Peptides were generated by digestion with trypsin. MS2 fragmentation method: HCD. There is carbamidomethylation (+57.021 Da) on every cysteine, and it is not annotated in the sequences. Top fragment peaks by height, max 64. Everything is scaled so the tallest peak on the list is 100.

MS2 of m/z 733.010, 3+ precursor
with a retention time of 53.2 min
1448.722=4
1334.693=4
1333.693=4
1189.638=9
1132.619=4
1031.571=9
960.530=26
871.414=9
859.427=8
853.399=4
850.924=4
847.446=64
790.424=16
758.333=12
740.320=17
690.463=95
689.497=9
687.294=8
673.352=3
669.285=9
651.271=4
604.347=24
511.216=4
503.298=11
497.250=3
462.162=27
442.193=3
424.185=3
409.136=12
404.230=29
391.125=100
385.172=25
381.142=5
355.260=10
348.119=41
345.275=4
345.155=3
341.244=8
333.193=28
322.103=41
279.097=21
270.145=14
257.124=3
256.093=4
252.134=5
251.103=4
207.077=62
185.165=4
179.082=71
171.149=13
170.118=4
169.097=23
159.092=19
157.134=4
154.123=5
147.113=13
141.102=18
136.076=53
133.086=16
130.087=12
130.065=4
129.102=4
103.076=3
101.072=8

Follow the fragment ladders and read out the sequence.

Precursor m/z 733.010, charge 3+, neutral mass 2196.008 Da.

y ions, from the C-terminus, starting at water plus a proton (19.018):
y1 147.113: +128.095 = K
y2 333.193: +186.080 = W
y3 404.230: +71.037 = A
y4 503.298: +99.068 = V
y5 604.347: +101.049 = T
y6 790.424: +186.077 = W
y7 847.446: +57.022 = G
y8 960.530: +113.084 = L/I
y9 1031.571: +71.041 = A
y10 1132.619: +101.048 = T
y11 1189.638: +57.019 = G
y13 1333.693: +144.055 = a mass that would fit G + S
y14 1448.722: +115.029 = D
What remains between the final y ion and the whole peptide (MH+)? 748.29 = residues left unassigned

In the b series, reading runs from the N-terminus and begins at a proton (1.007):
b1 207.077: +206.070 = Y with the terminal +43.01
b2 322.103: +115.026 = D
b3 409.136: +87.033 = S

b 409.136 plus y 1448.722 differs from the neutral mass plus two protons by 340.16 = residues left unassigned

Result: [+43.0058]-YDS{340.16}D{144.055}GTALGWTVAWK, incomplete where a mass is shown. I and L are not distinguished.

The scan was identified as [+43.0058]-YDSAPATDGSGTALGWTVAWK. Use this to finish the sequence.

- APAT: calculated 340.175, observed 340.16
- GS: calculated 144.053, observed 144.055
Calculated mass 2196.012 Da; observed 2196.008 Da.

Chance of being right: 0.90
Assigned peaks: 147.113 y1, 333.193 y2, 404.230 y3, 503.298 y4, 604.347 y5, 790.424 y6, 847.446 y7, 960.530 y8, 1031.571 y9, 1132.619 y10, 1189.638 y11, 1333.693 y13, 1448.722 y14, 859.427 y17 2+, 207.077 b1, 322.103 b2, 409.136 b3, 129.102 y1-H2O, 130.087 y1-NH3, 850.924 y17-NH3 2+, 391.125 b3-H2O, 462.162 b4-H2O, 179.082 a1, 381.142 a3, 141.102 internal-AP-CO, 169.097 internal-AP, 252.134 internal-PAT-H2O, 270.145 internal-PAT, 345.155 internal-GWT, 385.172 internal-PATD, 442.193 internal-PATDG, 136.076 Imm-Y, 159.092 Imm-W, 1334.693 y13 isotope